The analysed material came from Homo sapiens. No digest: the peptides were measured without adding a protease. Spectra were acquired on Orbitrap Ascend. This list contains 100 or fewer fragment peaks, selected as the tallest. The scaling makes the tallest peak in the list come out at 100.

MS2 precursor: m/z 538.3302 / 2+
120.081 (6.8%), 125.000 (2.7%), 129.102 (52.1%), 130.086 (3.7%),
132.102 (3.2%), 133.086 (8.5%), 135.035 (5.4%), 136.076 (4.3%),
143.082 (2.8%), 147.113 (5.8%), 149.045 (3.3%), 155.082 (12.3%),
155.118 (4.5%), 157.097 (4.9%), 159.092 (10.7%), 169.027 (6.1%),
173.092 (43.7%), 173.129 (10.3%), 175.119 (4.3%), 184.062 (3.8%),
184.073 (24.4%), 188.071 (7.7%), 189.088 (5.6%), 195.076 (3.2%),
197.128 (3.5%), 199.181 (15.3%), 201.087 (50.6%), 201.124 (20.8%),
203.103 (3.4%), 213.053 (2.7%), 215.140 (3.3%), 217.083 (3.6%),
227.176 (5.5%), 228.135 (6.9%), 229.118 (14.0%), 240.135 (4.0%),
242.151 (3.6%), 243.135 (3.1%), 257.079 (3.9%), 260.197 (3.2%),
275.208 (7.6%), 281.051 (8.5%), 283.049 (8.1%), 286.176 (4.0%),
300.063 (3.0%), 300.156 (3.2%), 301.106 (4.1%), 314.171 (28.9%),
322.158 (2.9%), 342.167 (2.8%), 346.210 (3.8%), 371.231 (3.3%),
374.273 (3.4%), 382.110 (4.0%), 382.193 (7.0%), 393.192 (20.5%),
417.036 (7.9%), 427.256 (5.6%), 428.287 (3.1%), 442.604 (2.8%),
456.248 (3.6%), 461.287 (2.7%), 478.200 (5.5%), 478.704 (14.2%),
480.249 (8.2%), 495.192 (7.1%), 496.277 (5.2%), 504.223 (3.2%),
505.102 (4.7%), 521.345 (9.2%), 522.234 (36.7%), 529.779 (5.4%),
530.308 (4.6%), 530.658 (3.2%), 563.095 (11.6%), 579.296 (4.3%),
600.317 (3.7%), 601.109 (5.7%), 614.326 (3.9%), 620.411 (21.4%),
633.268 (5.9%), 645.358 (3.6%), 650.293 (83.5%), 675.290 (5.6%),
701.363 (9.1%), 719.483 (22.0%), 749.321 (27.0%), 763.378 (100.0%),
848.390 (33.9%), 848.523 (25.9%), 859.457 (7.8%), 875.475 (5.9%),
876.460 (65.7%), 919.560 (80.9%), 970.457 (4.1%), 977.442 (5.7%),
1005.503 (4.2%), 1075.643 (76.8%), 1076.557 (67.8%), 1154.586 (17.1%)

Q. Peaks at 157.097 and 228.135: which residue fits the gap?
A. Spacing 71.038 -> alanine (A), residue mass 71.037.

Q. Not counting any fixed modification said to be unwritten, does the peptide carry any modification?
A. No, nothing to report.

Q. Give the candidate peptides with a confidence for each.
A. GVAEVVFVKK
Confidence in the match: 99%

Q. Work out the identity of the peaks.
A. 120.081 imm(F); 129.102 a2; 130.086 y1-NH3; 147.113 y1; 157.097 b2; 228.135 b3; 275.208 y2; 374.273 y3; 456.248 b5; 521.345 y4; 620.411 y5; 719.483 y6; 848.523 y7; 919.560 y8
Likely also present: AEILQESRM, 2+, precursor 538.77. Ions: 201.087 b2; 314.171 b3; 393.192 y3; 427.256 b4; 522.234 y4; 650.293 y5; 763.378 y6; 876.460 y7; 1005.503 y8